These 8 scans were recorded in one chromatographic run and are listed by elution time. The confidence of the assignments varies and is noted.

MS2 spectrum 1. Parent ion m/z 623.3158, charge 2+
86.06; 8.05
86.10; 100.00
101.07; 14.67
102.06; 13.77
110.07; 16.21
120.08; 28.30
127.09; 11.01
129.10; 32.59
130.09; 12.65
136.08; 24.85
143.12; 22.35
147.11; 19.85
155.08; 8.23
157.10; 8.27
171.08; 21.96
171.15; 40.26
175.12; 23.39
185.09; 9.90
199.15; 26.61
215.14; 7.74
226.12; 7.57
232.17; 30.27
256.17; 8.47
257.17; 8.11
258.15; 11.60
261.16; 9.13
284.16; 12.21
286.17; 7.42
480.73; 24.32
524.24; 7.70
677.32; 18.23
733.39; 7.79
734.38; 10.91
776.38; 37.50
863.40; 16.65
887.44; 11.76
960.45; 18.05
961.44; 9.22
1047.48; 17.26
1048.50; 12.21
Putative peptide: VVSPWNSE(+14.02)DAK
ID confidence: 25%
Other candidates: VVSPWNSED(+14.02)AK, probability 20%
The peaks do not settle the modification site.
Assigned peaks under the best match: 147.11 (y1), 677.32 (y6), 863.40 (y7), 960.45 (y8), 480.73 (y8++), 1047.48 (y9), 524.24 (y9++), 199.15 (b2), 286.17 (b3), 129.10 (y1-H2O), 130.09 (y1-NH3), 171.15 (a2)

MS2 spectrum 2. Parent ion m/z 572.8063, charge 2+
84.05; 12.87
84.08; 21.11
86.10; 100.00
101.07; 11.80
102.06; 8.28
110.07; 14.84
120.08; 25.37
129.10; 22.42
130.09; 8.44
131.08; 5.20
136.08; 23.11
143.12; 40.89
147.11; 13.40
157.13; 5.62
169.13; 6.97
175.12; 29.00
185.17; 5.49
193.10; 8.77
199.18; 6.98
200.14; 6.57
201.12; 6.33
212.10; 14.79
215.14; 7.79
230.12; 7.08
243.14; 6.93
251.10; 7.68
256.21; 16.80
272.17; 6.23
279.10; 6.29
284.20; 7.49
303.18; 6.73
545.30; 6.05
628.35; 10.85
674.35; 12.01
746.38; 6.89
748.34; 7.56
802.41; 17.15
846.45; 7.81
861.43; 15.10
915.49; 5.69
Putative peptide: ASALQEALE(+57.02)R
ID confidence: 65%
Other candidates: ASALQE(+57.02)ALER, probability 5%
The peaks do not settle the modification site.
Assigned peaks under the best match: 175.12 (y1), 545.30 (y4), 674.35 (y5), 802.41 (y6), 915.49 (y7), 230.12 (b3), 212.10 (b3-H2O), 131.08 (a2), 84.05 (Imm-E-H2O), 86.10 (Imm-L/I), 101.07 (Imm-Q), 102.06 (Imm-E)

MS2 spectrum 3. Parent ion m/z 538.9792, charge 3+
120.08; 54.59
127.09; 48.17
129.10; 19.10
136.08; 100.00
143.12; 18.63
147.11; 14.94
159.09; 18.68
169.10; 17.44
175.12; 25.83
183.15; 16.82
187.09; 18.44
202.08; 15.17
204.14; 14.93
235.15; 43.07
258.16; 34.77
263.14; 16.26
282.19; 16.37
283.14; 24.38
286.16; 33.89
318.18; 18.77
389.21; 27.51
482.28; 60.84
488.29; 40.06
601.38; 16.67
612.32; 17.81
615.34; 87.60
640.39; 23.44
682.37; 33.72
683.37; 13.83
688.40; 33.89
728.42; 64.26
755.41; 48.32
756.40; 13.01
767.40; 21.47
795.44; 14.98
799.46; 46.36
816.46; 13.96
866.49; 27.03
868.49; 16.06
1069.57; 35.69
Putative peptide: K(+14.02)ELSE(+14.02)IAQSIVANGK
ID confidence: 40%
Other candidates: K(+14.02)E(+14.02)LSEIAQSIVANGK, probability 40%; KE(+14.02)LSE(+14.02)IAQSIVANGK, probability 5%
The peaks do not settle the modification site.
Assigned peaks under the best match: 147.11 (y1), 204.14 (y2), 318.18 (y3), 389.21 (y4), 488.29 (y5), 601.38 (y6), 688.40 (y7), 816.46 (y8), 615.34 (b5), 728.42 (b6), 799.46 (b7), 129.10 (y1-H2O)

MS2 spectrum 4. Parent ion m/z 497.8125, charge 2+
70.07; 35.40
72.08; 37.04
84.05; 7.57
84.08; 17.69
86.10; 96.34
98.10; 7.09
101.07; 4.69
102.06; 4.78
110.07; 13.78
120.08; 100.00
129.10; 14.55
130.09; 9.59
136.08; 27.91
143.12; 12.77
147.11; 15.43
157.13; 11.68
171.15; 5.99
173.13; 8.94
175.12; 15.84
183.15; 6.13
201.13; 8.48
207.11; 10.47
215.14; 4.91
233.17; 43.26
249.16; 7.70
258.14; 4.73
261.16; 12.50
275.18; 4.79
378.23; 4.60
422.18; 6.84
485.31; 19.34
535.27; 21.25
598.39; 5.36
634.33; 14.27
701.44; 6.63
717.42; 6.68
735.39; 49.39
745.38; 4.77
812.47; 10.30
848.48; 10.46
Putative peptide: K(+14.02)IGGIFAFK
ID confidence: 30%
Assigned peaks: 147.11 (y1), 701.44 (b7), 129.10 (y1-H2O), 130.09 (y1-NH3), 233.17 (b5-H2O++), 84.08 (Imm-K-NH3), 86.10 (Imm-L/I), 120.08 (Imm-F)

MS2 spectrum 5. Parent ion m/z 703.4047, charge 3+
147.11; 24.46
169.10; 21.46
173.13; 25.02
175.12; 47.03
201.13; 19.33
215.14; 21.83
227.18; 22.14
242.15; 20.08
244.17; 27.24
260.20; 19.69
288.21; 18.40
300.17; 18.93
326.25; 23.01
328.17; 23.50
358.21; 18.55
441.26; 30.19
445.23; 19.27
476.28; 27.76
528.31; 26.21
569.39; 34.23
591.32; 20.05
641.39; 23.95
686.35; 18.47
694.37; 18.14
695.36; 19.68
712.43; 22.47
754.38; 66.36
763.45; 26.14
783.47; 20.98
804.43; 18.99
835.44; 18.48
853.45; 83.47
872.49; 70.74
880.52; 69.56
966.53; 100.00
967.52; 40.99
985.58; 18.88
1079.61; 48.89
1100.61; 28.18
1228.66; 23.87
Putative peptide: K(+28.03)WLISTDLDQPAAIAVNPK
ID confidence: 85%
Matched intensity: 36%
Assigned peaks: 147.11 (y1), 244.17 (y2), 358.21 (y3), 528.31 (y5), 641.39 (y6), 712.43 (y7), 783.47 (y8), 880.52 (y9), 569.39 (b4), 872.49 (b7), 985.58 (b8), 1100.61 (b9), 1228.66 (b10), 967.52 (y18-H2O++)

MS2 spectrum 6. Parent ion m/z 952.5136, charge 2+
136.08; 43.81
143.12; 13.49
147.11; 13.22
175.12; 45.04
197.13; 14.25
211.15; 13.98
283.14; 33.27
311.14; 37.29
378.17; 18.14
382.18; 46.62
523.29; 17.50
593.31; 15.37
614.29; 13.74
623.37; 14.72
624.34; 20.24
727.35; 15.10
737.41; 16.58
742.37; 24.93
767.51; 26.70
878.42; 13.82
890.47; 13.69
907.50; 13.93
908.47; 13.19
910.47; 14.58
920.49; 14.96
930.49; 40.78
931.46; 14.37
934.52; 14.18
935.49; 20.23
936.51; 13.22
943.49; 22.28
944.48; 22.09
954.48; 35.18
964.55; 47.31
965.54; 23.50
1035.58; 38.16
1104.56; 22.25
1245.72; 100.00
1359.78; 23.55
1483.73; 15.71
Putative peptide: FYAYNPLAGGLLTGK(+27.99)YK
ID confidence: 85%
Matched intensity: 50%
Assigned peaks: 147.11 (y1), 523.29 (y4), 624.34 (y5), 737.41 (y6), 964.55 (y9), 1035.58 (y10), 1245.72 (y12), 623.37 (y12++), 1359.78 (y13), 311.14 (b2), 382.18 (b3), 283.14 (a2), 943.49 (precursor-H2O++), 211.15 (PL internal), 136.08 (Imm-Y)

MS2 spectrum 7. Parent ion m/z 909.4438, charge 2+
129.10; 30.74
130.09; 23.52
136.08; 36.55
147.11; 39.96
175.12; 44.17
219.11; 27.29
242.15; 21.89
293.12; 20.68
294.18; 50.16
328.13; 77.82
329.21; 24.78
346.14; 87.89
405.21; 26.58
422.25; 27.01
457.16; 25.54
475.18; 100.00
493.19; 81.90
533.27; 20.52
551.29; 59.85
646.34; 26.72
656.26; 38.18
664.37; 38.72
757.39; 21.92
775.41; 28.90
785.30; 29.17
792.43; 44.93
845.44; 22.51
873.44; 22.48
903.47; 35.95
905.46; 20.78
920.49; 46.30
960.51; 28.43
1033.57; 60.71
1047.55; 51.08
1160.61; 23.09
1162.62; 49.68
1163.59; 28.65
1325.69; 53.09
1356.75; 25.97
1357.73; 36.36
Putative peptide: (+27.99)-FSTEYELQQLEQFK
ID confidence: 90%
Matched intensity: 67%
Assigned peaks: 147.11 (y1), 294.18 (y2), 422.25 (y3), 551.29 (y4), 664.37 (y5), 792.43 (y6), 920.49 (y7), 1033.57 (y8), 1162.62 (y9), 1325.69 (y10), 493.19 (b4), 656.26 (b5), 785.30 (b6), 129.10 (y1-H2O), 130.09 (y1-NH3), 405.21 (y3-NH3), 533.27 (y4-H2O), 775.41 (y6-NH3), 903.47 (y7-NH3), 346.14 (b3-H2O), 475.18 (b4-H2O), 242.15 (LQ internal), 293.12 (EY internal), 136.08 (Imm-Y)

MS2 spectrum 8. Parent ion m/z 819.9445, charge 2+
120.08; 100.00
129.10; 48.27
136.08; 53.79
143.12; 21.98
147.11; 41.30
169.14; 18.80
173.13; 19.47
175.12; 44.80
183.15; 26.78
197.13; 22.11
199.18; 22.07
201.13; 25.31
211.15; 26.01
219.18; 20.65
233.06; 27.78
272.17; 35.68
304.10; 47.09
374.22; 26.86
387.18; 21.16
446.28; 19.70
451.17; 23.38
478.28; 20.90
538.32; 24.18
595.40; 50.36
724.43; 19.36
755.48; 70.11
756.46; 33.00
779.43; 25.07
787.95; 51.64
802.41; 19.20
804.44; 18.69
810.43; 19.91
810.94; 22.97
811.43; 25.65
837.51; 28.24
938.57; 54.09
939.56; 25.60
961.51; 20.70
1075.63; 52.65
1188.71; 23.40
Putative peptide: (+27.99)-GM(+15.99)AFLHTLEPLIPR
ID confidence: 90%
Matched intensity: 53%
Assigned peaks: 175.12 (y1), 272.17 (y2), 595.40 (y5), 724.43 (y6), 837.51 (y7), 938.57 (y8), 1075.63 (y9), 538.32 (y9++), 1188.71 (y10), 233.06 (b2), 304.10 (b3), 451.17 (b4), 787.95 (precursor-CH4SO++), 810.94 (precursor-H2O++), 811.43 (precursor-NH3++), 183.15 (PL-CO internal), 211.15 (PL internal), 120.08 (Imm-F)

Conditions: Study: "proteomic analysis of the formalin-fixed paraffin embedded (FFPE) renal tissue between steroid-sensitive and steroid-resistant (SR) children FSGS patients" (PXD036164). The sample was prepared from Homo sapiens. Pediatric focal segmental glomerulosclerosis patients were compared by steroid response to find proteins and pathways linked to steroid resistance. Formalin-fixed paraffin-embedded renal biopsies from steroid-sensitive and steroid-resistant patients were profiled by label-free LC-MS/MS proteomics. Conditions of this sample: material: kidney biopsy, formalin-fixed paraffin-embedded; clinical group: focal segmental glomerulosclerosis (children). Digestion of the proteins employed trypsin. Acquisition details: instrument Q Exactive HF, fragmentation HCD.